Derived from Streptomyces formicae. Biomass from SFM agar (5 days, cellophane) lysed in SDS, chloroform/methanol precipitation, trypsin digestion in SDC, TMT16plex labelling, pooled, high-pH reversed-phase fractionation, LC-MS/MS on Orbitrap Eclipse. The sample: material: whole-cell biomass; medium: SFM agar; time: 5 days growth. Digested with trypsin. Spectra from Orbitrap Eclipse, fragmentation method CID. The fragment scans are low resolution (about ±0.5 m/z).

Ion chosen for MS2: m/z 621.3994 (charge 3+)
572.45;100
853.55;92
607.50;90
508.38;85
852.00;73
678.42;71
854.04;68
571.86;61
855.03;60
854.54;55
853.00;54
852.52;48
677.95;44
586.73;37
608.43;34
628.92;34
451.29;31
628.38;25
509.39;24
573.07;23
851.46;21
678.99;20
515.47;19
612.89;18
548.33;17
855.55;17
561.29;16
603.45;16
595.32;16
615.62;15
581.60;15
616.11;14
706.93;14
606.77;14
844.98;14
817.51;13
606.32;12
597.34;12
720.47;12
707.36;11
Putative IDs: {"[TMTpro]-GRLNVLANIVGK[TMTpro]": "confident"}
Theoretical neutral mass: 1861.1758 Da | Error: +0.3 ppm | Share of listed intensity explained: 35% | Bonds covered: 4 of 11 | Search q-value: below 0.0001 | Observed mass: 1861.176 Da
Fragment matches:
572.45;100 <?>
853.55;92 <?>
607.50;90 <y3>
508.38;85 <y2>
852.00;73 <?>
678.42;71 <b10++>
854.04;68 <?>
571.86;61 <b8++>
855.03;60 <?>
854.54;55 <?>
853.00;54 <?>
852.52;48 <?>
677.95;44 <?>
586.73;37 <?>
608.43;34 <y3 M+1>
628.92;34 <?>
451.29;31 <y1>
628.38;25 <b9++>
509.39;24 <y2 M+1>
573.07;23 <?>
851.46;21 <?>
678.99;20 <?>
515.47;19 <?>
612.89;18 <?>
548.33;17 <?>
855.55;17 <?>
561.29;16 <?>
603.45;16 <a3>
595.32;16 <?>
615.62;15 <precursor-H2O+++>
581.60;15 <?>
616.11;14 <?>
706.93;14 <b11++>
606.77;14 <?>
844.98;14 <?>
817.51;13 <y5-NH3>
606.32;12 <?>
597.34;12 <?>
720.47;12 <y4>
707.36;11 <?>